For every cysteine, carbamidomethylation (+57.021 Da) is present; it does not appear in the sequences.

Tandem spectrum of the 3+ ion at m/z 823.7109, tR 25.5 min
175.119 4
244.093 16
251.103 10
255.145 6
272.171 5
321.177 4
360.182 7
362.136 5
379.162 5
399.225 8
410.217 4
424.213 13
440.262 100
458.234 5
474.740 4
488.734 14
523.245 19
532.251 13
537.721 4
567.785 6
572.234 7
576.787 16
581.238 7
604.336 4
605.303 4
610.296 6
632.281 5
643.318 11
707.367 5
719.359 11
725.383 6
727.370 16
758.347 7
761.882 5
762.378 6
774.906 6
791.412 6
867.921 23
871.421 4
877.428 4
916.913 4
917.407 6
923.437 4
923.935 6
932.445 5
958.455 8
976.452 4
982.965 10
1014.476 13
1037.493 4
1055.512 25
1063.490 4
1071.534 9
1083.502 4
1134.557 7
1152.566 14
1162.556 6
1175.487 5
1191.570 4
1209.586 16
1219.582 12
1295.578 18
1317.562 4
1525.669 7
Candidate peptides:
1. RQLS(ph)HDQESVGPPSLDGQHSSK - almost certain, 99%
PTMs: phosphorylation on S4; Molecular formula: C98H158N33O40P; Calculated mass: 2468.1081 Da; Backbone bonds with an ion: 11 of 21; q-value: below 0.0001; Protein's organism: Mus musculus; Measured neutral mass: 2468.111 Da; Residues the ladder does not order: R1-E8, G17-Q18, S20-K22
Peak labels:
175.119 4 ?
244.093 16 DQ internal
251.103 10 ?
255.145 6 ?
272.171 5 ?
321.177 4 y3
360.182 7 b6-H3PO4²⁺
362.136 5 ?
379.162 5 ?
399.225 8 ?
410.217 4 ?
424.213 13 b7-H3PO4²⁺
440.262 100 ?
458.234 5 y4
474.740 4 ?
488.734 14 b8-H3PO4²⁺
523.245 19 ?
532.251 13 b9-H3PO4²⁺
537.721 4 b8²⁺
567.785 6 y11-H2O²⁺
572.234 7 b9-H2O²⁺
576.787 16 y11²⁺
581.238 7 b9²⁺
604.336 4 b5-H3PO4
605.303 4 y12²⁺
610.296 6 b11-H3PO4²⁺
632.281 5 ?
643.318 11 y6
707.367 5 ?
719.359 11 b6-H3PO4
725.383 6 ?
727.370 16 ?
758.347 7 y7
761.882 5 ?
762.378 6 ?
774.906 6 ?
791.412 6 ?
867.921 23 ?
871.421 4 y8
877.428 4 ?
916.913 4 ?
917.407 6 ?
923.437 4 ?
923.935 6 ?
932.445 5 ?
958.455 8 y9
976.452 4 b8-H3PO4
982.965 10 ?
1014.476 13 ?
1037.493 4 y10-H2O
1055.512 25 y10
1063.490 4 b9-H3PO4
1071.534 9 ?
1083.502 4 ?
1134.557 7 y11-H2O
1152.566 14 y11
1162.556 6 b10-H3PO4
1175.487 5 ?
1191.570 4 y12-H2O
1209.586 16 y12
1219.582 12 b11-H3PO4
1295.578 18 ?
1317.562 4 b11
1525.669 7 ?

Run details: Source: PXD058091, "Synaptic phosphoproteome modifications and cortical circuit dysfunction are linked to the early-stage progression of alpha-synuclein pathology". Organism(s): Mus musculus. Recorded for this sample: strain: C57; material: sensorimotor cortex homogenate; treatment: monomeric alpha-synuclein (control); time: 3 months post-injection; extract: phosphopeptide enrichment (PolyMAC). Digestion protease: trypsin. Which instrument and fragmentation? Orbitrap Fusion Lumos and HCD.